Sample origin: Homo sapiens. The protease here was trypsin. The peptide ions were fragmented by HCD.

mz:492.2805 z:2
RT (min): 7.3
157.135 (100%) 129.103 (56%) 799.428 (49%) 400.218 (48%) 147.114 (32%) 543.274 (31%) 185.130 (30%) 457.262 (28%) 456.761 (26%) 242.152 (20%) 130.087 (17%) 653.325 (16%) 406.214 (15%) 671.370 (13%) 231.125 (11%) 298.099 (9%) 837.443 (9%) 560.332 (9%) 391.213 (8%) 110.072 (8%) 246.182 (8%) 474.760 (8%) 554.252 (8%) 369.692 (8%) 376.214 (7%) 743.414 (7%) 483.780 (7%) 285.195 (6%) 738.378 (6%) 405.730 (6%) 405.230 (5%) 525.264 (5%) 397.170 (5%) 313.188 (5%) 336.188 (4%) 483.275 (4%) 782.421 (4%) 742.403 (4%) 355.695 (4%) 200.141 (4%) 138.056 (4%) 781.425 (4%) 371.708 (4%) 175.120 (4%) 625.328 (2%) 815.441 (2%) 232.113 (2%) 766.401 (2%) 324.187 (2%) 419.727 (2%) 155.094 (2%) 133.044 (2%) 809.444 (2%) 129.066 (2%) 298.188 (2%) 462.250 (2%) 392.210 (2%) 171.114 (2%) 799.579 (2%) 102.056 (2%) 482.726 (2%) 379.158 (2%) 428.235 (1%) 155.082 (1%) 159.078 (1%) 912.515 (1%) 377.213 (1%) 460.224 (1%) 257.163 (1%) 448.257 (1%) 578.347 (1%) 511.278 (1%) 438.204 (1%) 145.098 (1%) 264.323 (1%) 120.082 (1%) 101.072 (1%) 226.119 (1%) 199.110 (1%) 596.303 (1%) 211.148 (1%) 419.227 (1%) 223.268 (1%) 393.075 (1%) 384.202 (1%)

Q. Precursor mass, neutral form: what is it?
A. That works out to 982.546 Da: (m/z − 1.00728) × 2.

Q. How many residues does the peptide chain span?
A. The peptide is 9 residues long.

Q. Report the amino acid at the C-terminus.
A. K, lysine.

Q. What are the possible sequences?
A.
1. ALGAKHC[Carbamidomethyl]VK 0.99

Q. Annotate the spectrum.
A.
y1+: 147.114
y2+: 246.182
y3+: 406.214
y4+: 543.274
y5+: 671.370
y5++: 336.188
y6+: 742.403
y6++: 371.708
y7+: 799.428
y7++: 400.218
y8+: 912.515
y8++: 456.761
b2+: 185.130
b3+: 242.152
b4+: 313.188
b6+: 578.347
b7+: 738.378
b7++: 369.692
b8+: 837.443
b8++: 419.227
y1-H2O+: 129.103
y1-NH3+: 130.087
y4-H2O+: 525.264
b6-H2O+: 560.332
a2+: 157.135
a4+: 285.195
prec-H2O++: 483.275
internal GA-CO: 101.072
internal GA: 129.066
internal LG: 171.114
internal AK: 200.141
internal GAK: 257.163
internal HC[Carbamidomethyl]: 298.099
internal HC[Carbamidomethyl]V: 397.170
imm(H): 110.072
imm(C(cam)): 133.044
y8++ iso1: 457.262

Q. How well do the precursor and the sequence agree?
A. +8.4 ppm, based on a calculated m/z of 492.2764.

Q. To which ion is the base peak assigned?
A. The peak at m/z 157.135 comes from a2+, that is, the first 2 residues (AL), charge 1+, minus CO.